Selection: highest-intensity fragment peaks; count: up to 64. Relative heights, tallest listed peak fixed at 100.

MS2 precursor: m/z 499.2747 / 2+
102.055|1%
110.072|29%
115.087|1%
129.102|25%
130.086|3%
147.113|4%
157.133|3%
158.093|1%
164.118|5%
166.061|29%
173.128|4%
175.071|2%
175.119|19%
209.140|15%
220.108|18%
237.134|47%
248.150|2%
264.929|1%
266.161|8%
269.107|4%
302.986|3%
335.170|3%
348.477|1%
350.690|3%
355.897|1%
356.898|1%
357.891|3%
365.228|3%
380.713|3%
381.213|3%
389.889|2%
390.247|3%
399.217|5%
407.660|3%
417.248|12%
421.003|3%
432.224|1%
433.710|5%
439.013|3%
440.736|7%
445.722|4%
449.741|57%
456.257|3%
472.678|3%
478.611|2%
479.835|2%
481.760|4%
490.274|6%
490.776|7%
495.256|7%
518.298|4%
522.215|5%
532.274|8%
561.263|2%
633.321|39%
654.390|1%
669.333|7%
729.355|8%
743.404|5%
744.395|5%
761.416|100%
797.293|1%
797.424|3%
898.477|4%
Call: VHKTDLER (near certain, 99%)
Error: -0.4 ppm
Explained intensity: 65%
Cleavages seen: 6 of 7
Protein: Ataxin-3 (ATXN3, P54252)
Species: Homo sapiens
Stretches of unproven order: L6-E7
Ion assignments:
102.055|1% immonium E
110.072|29% immonium H
115.087|1% n/a
129.102|25% n/a
130.086|3% n/a
147.113|4% n/a
157.133|3% n/a
158.093|1% y1-NH3+
164.118|5% n/a
166.061|29% n/a
173.128|4% n/a
175.071|2% n/a
175.119|19% y1+
209.140|15% a2+
220.108|18% n/a
237.134|47% b2+
248.150|2% n/a
264.929|1% n/a
266.161|8% int. HK
269.107|4% n/a
302.986|3% n/a
335.170|3% n/a
348.477|1% n/a
350.690|3% n/a
355.897|1% n/a
356.898|1% n/a
357.891|3% n/a
365.228|3% b3+
380.713|3% n/a
381.213|3% y6++
389.889|2% n/a
390.247|3% n/a
399.217|5% n/a
407.660|3% n/a
417.248|12% y3+
421.003|3% n/a
432.224|1% n/a
433.710|5% n/a
439.013|3% n/a
440.736|7% y7-H2O++
445.722|4% n/a
449.741|57% y7++
456.257|3% n/a
472.678|3% n/a
478.611|2% n/a
479.835|2% n/a
481.760|4% n/a
490.274|6% parent-H2O++
490.776|7% parent-H2O++ isotope
495.256|7% n/a
518.298|4% n/a
522.215|5% n/a
532.274|8% y4+
561.263|2% n/a
633.321|39% y5+
654.390|1% n/a
669.333|7% n/a
729.355|8% n/a
743.404|5% y6-H2O+
744.395|5% y6-NH3+
761.416|100% y6+
797.293|1% n/a
797.424|3% n/a
898.477|4% y7+

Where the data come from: The sample originates from Homo sapiens. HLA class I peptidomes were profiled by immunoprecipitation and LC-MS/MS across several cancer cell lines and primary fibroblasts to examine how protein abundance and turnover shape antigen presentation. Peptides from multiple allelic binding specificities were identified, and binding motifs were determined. The experiment used HCD for fragmentation.